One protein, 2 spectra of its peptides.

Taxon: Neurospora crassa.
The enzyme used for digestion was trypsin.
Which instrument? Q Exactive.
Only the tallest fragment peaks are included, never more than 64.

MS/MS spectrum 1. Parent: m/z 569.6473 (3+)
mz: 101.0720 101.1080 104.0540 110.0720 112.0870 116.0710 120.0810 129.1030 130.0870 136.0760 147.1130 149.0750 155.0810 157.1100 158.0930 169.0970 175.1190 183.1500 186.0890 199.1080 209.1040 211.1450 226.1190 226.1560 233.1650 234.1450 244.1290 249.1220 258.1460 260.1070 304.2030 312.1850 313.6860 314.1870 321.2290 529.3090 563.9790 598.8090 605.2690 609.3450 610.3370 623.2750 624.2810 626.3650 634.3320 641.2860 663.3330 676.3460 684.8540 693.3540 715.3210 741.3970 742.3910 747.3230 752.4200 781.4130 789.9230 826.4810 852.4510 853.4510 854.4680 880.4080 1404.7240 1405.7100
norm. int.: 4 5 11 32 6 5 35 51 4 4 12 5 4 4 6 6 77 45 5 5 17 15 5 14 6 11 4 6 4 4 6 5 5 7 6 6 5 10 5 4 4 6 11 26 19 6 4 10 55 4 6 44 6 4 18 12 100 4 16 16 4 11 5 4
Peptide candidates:
1. KPLTAGC[Carbamidomethyl]ARPVMIHR 0.99
Identified fragments:
175.1190: y1 +R
752.4200: y6
598.8090: y10++
634.3320: y11++ +A
684.8540: y12++ +T
741.3970: y13++ +L
789.9230: y14++ +P
226.1560: b2 +KP
157.1100: y1-H2O
158.0930: y1-NH3
676.3460: y12-NH3++
321.2290: b3-H2O
781.4130: b8-H2O
101.1080: a1
563.9790: prec-NH3+++
183.1500: internal-PL-CO
211.1450: internal-PL
104.0540: immonium M
110.0720: immonium H
112.0870: immonium R-NH3

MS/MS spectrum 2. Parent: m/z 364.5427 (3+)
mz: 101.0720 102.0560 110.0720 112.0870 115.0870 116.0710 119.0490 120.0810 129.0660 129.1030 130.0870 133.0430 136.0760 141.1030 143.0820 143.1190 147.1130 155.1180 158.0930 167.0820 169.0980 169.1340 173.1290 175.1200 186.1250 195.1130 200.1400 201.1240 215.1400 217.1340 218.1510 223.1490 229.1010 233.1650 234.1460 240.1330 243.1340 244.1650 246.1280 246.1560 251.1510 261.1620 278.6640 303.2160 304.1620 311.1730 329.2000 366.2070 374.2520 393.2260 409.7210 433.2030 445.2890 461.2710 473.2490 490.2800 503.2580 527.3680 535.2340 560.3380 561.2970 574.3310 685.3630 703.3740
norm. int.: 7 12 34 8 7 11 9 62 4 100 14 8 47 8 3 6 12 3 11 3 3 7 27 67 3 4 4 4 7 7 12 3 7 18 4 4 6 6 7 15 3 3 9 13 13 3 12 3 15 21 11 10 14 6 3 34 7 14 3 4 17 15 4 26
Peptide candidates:
1. KFLEEAAKR 0.90
Identified fragments:
175.1200: y1 +R
303.2160: y2 +K
374.2520: y3 +A
445.2890: y4 +A
223.1490: y4++
574.3310: y5 +E
703.3740: y6 +E
158.0930: y1-NH3
278.6640: y5-H2O++
685.3630: y6-H2O
186.1250: b3-H2O++
102.0560: immonium E
112.0870: immonium R-NH3
120.0810: immonium F

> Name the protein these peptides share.
threonine--tRNA ligase (NCU02380, V5IKE8).

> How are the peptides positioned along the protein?
KFLEEAAKR (312-320), KPLTAGCARPVMIHR (624-638).

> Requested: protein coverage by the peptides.
The coverage comes to 24 of 788 residues, or 3%.